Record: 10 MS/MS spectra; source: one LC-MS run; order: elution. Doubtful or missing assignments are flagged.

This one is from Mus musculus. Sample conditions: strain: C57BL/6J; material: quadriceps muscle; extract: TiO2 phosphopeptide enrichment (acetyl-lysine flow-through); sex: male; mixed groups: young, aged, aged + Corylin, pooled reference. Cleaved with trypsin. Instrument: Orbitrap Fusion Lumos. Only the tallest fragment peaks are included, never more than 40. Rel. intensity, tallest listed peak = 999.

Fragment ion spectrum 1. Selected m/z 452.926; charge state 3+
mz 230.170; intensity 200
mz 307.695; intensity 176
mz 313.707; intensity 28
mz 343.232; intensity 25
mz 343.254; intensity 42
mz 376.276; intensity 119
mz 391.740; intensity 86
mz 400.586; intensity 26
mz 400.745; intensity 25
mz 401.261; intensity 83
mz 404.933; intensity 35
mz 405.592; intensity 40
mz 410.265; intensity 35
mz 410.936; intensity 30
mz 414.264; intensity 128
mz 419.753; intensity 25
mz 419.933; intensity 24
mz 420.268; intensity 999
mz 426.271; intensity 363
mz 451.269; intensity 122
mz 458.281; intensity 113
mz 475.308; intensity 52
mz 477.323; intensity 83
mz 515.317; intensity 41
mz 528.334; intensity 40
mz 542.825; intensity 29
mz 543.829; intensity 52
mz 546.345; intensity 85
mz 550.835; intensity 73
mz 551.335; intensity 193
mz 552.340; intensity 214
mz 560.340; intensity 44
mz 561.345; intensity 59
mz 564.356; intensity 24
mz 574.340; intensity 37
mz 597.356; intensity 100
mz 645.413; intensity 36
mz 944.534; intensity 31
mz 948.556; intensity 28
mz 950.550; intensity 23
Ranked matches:
1. [TMT6plex]-IDRVS[Phospho]TK[TMT6plex] (0.98)
Monoisotopic mass: 1355.7580 Da | Explained intensity: 53% | Bonds covered: 5 of 6 | Organism: Mus musculus | Residues whose order the peaks leave open: V4-S5
Matched peaks: 376.276 (y1), 477.323 (y2), 343.254 (b1), 458.281 (b2), 307.695 (b3^2), 546.345 (y3-H3PO4), 645.413 (y4-H3PO4), 401.261 (y5-H3PO4^2), 597.356 (b3-NH3), 391.740 (b5-H3PO4^2), 420.268 (precursor-H3PO4^3), 230.170 (whole tag)

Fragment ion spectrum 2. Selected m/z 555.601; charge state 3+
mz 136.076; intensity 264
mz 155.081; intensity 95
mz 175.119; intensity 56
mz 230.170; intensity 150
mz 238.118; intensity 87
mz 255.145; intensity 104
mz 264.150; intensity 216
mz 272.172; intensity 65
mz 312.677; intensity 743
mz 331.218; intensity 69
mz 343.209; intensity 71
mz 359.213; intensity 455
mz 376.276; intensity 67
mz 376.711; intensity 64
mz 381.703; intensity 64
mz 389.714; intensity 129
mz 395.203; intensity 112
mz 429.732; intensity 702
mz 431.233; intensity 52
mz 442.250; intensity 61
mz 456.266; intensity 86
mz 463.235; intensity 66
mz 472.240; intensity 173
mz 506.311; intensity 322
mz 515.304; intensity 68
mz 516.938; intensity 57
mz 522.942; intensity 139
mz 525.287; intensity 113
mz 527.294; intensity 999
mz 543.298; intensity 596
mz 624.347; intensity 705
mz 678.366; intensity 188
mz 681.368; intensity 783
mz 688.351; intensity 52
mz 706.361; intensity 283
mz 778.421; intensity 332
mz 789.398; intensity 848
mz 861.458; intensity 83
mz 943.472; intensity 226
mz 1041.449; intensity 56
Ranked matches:
1. [TMT6plex]-EPSYT[Phospho]PGPPSAPR (0.99)
Monoisotopic mass: 1663.7810 Da | Explained intensity: 82% | Bonds covered: 11 of 12 | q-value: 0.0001 | Organism: Mus musculus | Residues whose order the peaks leave open: P9-S10
Matched peaks: 175.119 (y1), 272.172 (y2), 343.209 (y3), 527.294 (y5), 264.150 (y5^2), 624.347 (y6), 312.677 (y6^2), 681.368 (y7), 778.421 (y8), 389.714 (y8^2), 359.213 (b1), 456.266 (b2), 543.298 (b3), 706.361 (b4), 1041.449 (b7), 255.145 (y2-NH3), 861.458 (y9-H3PO4), 431.233 (y9-H3PO4^2), 525.287 (b3-H2O), 688.351 (b4-H2O), 789.398 (b5-H3PO4), 943.472 (b7-H3PO4), 331.218 (a1), 515.304 (a3), 678.366 (a4), 522.942 (precursor-H3PO4^3), 155.081 (internal-PG), 136.076 (imm. Y), 230.170 (whole tag)

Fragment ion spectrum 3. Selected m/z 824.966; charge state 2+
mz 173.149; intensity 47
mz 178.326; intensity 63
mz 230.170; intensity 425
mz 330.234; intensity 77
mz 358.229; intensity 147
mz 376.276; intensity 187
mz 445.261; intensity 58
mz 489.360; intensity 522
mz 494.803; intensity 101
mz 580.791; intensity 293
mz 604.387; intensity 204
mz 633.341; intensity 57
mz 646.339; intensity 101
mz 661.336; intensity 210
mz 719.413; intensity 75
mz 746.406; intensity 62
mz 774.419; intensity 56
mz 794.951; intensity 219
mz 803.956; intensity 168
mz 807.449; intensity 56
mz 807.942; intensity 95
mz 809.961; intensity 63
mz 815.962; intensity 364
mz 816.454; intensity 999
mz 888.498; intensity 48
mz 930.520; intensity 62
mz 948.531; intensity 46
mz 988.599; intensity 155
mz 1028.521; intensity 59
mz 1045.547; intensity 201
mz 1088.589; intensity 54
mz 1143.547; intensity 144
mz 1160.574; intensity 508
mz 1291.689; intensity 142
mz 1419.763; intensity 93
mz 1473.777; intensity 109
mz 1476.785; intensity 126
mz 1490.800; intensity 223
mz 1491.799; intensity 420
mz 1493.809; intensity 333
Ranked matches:
1. [TMT6plex]-QSSEIRDDIK[TMT6plex] (0.99)
Monoisotopic mass: 1647.9197 Da | Explained intensity: 67% | Bonds covered: 8 of 9 | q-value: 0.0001 | Organism: Mus musculus | Residues whose order the peaks leave open: S3-E4
Matched peaks: 376.276 (y1), 489.360 (y2), 604.387 (y3), 719.413 (y4), 988.599 (y6), 494.803 (y6^2), 358.229 (b1), 445.261 (b2), 661.336 (b4), 774.419 (b5), 930.520 (b6), 1045.547 (b7), 1160.574 (b8), 580.791 (b8^2), 1028.521 (b7-NH3), 1143.547 (b8-NH3), 330.234 (a1), 633.341 (a4), 815.962 (precursor-H2O^2), 816.454 (precursor-NH3^2), 230.170 (whole tag)

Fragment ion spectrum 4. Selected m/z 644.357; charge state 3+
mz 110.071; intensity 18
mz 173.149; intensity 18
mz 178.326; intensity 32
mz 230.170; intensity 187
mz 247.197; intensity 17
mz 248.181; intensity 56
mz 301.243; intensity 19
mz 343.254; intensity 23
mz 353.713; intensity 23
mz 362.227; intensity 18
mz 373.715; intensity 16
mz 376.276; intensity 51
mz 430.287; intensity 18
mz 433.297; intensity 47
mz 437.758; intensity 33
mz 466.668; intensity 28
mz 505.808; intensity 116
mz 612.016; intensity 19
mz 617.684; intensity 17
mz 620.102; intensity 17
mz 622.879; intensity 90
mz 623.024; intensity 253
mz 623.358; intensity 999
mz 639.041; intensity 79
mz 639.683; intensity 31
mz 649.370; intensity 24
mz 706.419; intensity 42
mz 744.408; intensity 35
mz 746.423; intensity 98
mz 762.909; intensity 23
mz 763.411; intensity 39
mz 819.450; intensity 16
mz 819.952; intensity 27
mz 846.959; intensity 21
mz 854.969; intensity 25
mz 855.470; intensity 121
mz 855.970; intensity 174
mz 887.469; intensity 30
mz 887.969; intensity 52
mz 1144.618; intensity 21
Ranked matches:
1. [TMT6plex]-LSHRPAFM[Oxidation]PSEGK[TMT6plex] (0.90)
Monoisotopic mass: 1930.0500 Da | Explained intensity: 29% | Bonds covered: 7 of 12 | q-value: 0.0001 | Organism: Mus musculus | Residues whose order the peaks leave open: H3-R4, P5-M8, S10-E11
Matched peaks: 376.276 (y1), 433.297 (y2), 649.370 (y4), 746.423 (y5), 373.715 (y5^2), 343.254 (b1), 430.287 (b2), 362.227 (b4^2), 1144.618 (y9-CH4SO), 706.419 (b4-NH3), 353.713 (b4-NH3^2), 437.758 (b6-NH3^2), 623.024 (precursor-CH4SO^3), 110.071 (imm. H), 230.170 (whole tag)

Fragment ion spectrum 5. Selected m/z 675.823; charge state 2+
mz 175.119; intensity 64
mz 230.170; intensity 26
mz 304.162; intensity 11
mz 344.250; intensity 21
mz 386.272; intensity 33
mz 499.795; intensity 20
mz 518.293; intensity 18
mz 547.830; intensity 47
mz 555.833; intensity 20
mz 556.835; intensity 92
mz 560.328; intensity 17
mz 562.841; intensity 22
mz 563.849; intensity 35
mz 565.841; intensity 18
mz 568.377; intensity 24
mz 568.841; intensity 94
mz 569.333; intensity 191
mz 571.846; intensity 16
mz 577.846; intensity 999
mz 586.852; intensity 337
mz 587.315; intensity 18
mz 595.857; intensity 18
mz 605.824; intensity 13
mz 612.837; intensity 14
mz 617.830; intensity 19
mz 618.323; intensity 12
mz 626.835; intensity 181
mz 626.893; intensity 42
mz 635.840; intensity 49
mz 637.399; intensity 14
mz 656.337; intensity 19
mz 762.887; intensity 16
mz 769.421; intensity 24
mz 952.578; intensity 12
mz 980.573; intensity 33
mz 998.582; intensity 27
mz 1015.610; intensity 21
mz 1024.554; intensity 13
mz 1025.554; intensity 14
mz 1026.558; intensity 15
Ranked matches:
1. [TMT6plex]-RLS[Phospho]S[Phospho]TLER (0.85)
2. another sequence or form (0.15)
Monoisotopic mass: 1349.6308 Da | Explained intensity: 14% | Bonds covered: 4 of 7 | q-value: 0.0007 | Organism: Mus musculus | Residues whose order the peaks leave open: L2-S4, T5-L6
Matched peaks: 175.119 (y1), 304.162 (y2), 518.293 (y4), 386.272 (b1), 587.315 (y5-H3PO4), 568.377 (b3-H3PO4), 626.835 (precursor-H3PO4^2), 230.170 (whole tag)

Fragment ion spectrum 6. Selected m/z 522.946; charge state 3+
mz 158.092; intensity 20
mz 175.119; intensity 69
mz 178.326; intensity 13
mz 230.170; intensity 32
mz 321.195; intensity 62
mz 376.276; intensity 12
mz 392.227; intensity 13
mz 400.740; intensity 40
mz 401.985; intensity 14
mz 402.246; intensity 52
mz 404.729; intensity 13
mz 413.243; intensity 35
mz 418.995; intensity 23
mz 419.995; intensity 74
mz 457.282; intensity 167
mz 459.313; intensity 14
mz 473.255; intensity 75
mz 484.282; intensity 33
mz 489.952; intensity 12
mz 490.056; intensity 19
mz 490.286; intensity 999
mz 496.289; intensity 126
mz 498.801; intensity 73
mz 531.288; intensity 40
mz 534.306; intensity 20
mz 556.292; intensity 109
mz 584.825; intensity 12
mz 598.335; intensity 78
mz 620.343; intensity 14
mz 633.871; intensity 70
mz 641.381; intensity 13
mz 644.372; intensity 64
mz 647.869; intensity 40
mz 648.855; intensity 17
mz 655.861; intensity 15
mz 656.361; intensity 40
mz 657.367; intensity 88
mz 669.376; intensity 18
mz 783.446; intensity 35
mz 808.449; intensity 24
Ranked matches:
1. [TMT6plex]-AGDT[Phospho]IRLEAGVR (0.99)
Monoisotopic mass: 1565.8130 Da | Explained intensity: 74% | Bonds covered: 7 of 11 | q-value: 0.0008 | Organism: Mus musculus | Residues whose order the peaks leave open: A1-D3, A9-V11
Matched peaks: 175.119 (y1), 402.246 (y4), 531.288 (y5), 644.372 (y6), 400.740 (y7^2), 457.282 (y8^2), 473.255 (b3), 158.092 (y1-NH3), 783.446 (y7-NH3), 392.227 (y7-NH3^2), 498.801 (y9-H3PO4^2), 584.825 (y11-H3PO4^2), 556.292 (b4-H3PO4), 669.376 (b5-H3PO4), 413.243 (b6-H3PO4^2), 534.306 (b8-H3PO4^2), 598.335 (b10-H3PO4^2), 647.869 (b11-H3PO4^2), 490.286 (precursor-H3PO4^3), 230.170 (whole tag)

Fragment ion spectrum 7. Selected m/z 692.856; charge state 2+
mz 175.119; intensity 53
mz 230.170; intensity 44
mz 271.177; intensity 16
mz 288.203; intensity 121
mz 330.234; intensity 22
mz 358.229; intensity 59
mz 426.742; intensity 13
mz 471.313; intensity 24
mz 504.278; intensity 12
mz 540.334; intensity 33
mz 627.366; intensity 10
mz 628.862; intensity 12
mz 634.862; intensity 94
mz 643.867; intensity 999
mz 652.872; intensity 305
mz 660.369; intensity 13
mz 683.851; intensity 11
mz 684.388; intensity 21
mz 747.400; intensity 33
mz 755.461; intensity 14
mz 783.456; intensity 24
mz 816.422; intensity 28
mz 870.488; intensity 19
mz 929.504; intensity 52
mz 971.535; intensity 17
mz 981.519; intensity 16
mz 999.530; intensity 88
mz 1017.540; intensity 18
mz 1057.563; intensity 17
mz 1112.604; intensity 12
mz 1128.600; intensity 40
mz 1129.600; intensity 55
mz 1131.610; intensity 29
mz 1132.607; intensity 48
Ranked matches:
1. [TMT6plex]-QLS[Phospho]SGVSEIR (0.98)
Monoisotopic mass: 1383.6962 Da | Explained intensity: 71% | Bonds covered: 7 of 9 | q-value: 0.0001 | Organism: Mus musculus | Residues whose order the peaks leave open: G5-V6, S7-E8
Matched peaks: 175.119 (y1), 288.203 (y2), 504.278 (y4), 660.369 (y6), 747.400 (y7), 358.229 (b1), 471.313 (b2), 271.177 (y2-NH3), 816.422 (y8-H3PO4), 929.504 (y9-H3PO4), 540.334 (b3-H3PO4), 627.366 (b4-H3PO4), 684.388 (b5-H3PO4), 783.456 (b6-H3PO4), 870.488 (b7-H3PO4), 999.530 (b8-H3PO4), 330.234 (a1), 643.867 (precursor-H3PO4^2), 683.851 (precursor-H2O^2), 230.170 (whole tag)

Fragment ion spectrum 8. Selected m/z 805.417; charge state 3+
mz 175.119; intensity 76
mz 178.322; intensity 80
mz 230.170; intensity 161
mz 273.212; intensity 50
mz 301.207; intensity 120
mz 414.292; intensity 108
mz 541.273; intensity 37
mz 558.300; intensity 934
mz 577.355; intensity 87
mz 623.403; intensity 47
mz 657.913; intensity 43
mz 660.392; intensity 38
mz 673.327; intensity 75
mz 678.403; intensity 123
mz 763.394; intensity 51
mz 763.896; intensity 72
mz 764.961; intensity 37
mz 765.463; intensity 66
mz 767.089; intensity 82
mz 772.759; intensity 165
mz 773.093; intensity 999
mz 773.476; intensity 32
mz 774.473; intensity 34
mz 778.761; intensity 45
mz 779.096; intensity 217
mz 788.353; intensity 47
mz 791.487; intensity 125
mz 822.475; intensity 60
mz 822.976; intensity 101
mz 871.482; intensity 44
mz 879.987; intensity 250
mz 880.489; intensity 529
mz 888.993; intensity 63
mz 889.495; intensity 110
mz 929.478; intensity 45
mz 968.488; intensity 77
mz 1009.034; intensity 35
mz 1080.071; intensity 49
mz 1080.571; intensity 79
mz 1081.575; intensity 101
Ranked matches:
1. [TMT6plex]-ALYTLPK[TMT6plex]S[Phospho]VDDDPNTAR (0.99)
Monoisotopic mass: 2413.2296 Da | Explained intensity: 54% | Bonds covered: 10 of 16 | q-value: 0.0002 | Organism: Mus musculus | Residues whose order the peaks leave open: P6-K7, S8-D10, P13-A16
Matched peaks: 175.119 (y1), 558.300 (y5), 673.327 (y6), 788.353 (y7), 301.207 (b1), 414.292 (b2), 577.355 (b3), 678.403 (b4), 791.487 (b5), 623.403 (b7^2), 541.273 (y5-NH3), 763.394 (y12-H3PO4^2), 660.392 (b4-H2O), 773.476 (b5-H2O), 657.913 (b8-H3PO4^2), 764.961 (b10-H3PO4^2), 822.475 (b11-H3PO4^2), 879.987 (b12-H3PO4^2), 968.488 (b13-H2O^2), 273.212 (a1), 772.759 (precursor-H3PO4^3), 230.170 (whole tag), 763.896 (y12-H3PO4^2 iso1), 765.463 (b10-H3PO4^2 iso1), 822.976 (b11-H3PO4^2 iso1)

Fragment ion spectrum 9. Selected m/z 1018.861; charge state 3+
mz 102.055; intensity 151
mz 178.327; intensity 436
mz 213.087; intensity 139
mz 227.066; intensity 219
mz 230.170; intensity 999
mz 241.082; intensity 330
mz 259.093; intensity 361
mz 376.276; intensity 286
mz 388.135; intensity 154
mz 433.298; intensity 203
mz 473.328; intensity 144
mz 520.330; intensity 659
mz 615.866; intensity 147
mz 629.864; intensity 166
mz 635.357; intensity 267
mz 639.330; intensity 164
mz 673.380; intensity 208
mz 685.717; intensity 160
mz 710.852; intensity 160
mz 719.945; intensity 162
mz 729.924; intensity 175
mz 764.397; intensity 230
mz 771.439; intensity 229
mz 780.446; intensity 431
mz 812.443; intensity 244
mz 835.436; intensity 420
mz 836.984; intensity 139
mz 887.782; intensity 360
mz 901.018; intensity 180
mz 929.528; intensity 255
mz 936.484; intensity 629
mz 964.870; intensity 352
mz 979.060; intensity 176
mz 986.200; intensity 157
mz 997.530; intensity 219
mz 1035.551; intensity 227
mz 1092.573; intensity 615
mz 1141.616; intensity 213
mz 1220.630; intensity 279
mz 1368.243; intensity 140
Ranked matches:
1. [TMT6plex]-M[Oxidation]EQS[Phospho]K[TMT6plex]YVSLTIQGVTAEDSGK[TMT6plex] (0.75)
2. [TMT6plex]-M[Oxidation]EQSK[TMT6plex]YVS[Phospho]LTIQGVTAEDSGK[TMT6plex] (0.10)
3. [TMT6plex]-M[Oxidation]EQSK[TMT6plex]Y[Phospho]VSLTIQGVTAEDSGK[TMT6plex] (0.05)
4. [TMT6plex]-M[Oxidation]EQSK[TMT6plex]YVSLT[Phospho]IQGVTAEDSGK[TMT6plex] (0.05)
These differ only in where the modification sits.
Organism: Mus musculus
Matched peaks for the first candidate: 376.276 (y1), 433.298 (y2), 520.330 (y3), 635.357 (y4), 764.397 (y5), 835.436 (y6), 936.484 (y7), 1035.551 (y8), 1092.573 (y9), 1220.630 (y10), 710.852 (b7^2), 812.443 (b10-H3PO4^2), 986.200 (precursor-H3PO4^3), 997.530 (precursor-CH4SO^3), 102.055 (imm. E), 230.170 (whole tag)

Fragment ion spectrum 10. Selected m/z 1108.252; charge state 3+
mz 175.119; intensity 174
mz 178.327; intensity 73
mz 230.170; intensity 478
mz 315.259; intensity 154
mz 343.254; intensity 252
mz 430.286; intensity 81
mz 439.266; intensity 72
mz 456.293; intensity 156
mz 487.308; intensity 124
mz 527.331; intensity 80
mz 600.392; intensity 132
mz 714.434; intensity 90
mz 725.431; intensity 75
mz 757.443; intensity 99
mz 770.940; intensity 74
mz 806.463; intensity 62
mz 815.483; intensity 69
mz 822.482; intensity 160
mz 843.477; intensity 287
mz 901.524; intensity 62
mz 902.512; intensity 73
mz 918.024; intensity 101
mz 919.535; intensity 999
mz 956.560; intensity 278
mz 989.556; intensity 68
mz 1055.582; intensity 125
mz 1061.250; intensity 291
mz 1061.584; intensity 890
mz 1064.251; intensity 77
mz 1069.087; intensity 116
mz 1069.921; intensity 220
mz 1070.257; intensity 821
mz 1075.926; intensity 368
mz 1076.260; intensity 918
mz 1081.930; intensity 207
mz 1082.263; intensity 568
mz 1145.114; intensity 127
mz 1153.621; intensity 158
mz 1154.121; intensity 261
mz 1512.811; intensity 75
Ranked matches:
1. [TMT6plex]-LSGINEIPRPFSPPVTSNTS[Phospho]PPPTAPLAR (0.80)
2. [TMT6plex]-LSGINEIPRPFSPPVTS[Phospho]NTSPPPTAPLAR (0.10)
These differ only in where the modification sits.
Organism: Mus musculus
Matched peaks for the first candidate: 175.119 (y1), 456.293 (y4), 527.331 (y5), 725.431 (y7), 822.482 (y8), 919.535 (y9), 343.254 (b1), 430.286 (b2), 487.308 (b3), 600.392 (b4), 714.434 (b5), 843.477 (b6), 956.560 (b7), 770.940 (b12^2), 439.266 (y4-NH3), 901.524 (y9-H2O), 902.512 (y9-NH3), 1153.621 (b20-H3PO4^2), 315.259 (a1), 815.483 (a6), 230.170 (whole tag), 1154.121 (b20-H3PO4^2 iso1)